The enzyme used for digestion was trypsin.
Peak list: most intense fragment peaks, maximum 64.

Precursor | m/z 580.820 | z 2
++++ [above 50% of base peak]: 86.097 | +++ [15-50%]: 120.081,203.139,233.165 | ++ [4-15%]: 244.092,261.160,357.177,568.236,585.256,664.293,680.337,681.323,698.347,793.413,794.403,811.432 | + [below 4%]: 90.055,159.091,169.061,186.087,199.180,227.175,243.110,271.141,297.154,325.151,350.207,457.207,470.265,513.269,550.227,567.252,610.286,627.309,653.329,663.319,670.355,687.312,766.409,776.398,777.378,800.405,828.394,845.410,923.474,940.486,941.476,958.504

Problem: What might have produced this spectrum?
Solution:
* ANGVDQIIFIA 99%

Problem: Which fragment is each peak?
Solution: {"L/I immonium": 86.097, "y1": 90.055, "F immonium": 120.081, "b2-NH3": 169.061, "b2": 186.087, "int II-CO": 199.180, "y2": 203.139, "int II": 227.175, "int IF-CO": 233.165, "b3": 243.110, "int DQ": 244.092, "int IF": 261.160, "int NGV": 271.141, "b4-NH3": 325.151, "y3": 350.207, "int DQI": 357.177, "b5": 457.207, "int DQII": 470.265, "b6-H2O": 567.252, "b6-NH3": 568.236, "b6": 585.256, "a7": 670.355, "b7-H2O": 680.337, "b7-NH3": 681.323, "b7": 698.347, "b8-H2O": 793.413, "b8-NH3": 794.403, "b8": 811.432, "b9-H2O": 940.486, "b9-NH3": 941.476, "b9": 958.504}

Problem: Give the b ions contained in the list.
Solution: b2, b3, b5, b6, b7, b8 and b9.